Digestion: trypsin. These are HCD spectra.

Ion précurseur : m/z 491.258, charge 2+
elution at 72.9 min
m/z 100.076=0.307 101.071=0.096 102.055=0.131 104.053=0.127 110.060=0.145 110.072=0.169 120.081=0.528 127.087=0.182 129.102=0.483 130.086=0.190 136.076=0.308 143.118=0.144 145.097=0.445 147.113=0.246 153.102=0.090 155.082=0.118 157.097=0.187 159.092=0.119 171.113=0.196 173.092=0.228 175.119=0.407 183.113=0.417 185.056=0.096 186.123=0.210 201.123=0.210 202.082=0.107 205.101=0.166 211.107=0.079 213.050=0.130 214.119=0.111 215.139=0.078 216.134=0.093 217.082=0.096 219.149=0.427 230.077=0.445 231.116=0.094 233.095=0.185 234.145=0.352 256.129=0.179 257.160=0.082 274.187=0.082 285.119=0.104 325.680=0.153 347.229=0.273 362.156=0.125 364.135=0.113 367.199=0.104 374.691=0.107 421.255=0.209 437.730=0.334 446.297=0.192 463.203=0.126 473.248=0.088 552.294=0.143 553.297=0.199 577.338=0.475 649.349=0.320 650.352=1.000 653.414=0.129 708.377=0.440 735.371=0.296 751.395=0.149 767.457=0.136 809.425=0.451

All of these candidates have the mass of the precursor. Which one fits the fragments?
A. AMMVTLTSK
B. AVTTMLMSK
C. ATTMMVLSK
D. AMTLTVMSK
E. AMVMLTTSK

C: ATTMMVLSK.

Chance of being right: 0.99
Explained peaks:
129.102,y1-18
577.338,y5
809.425,y7
145.097,a2
708.377,y6
234.145,y2
347.229,y3
147.113,y1
173.092,b2
446.297,y4
130.086,y1-17
256.129,b3-18
104.053,immonium M
463.203,internal-TMMV
362.156,internal-MMV
155.082,b2-18
364.135,internal-TMM
216.134,y2-18
215.139,y4-17^2+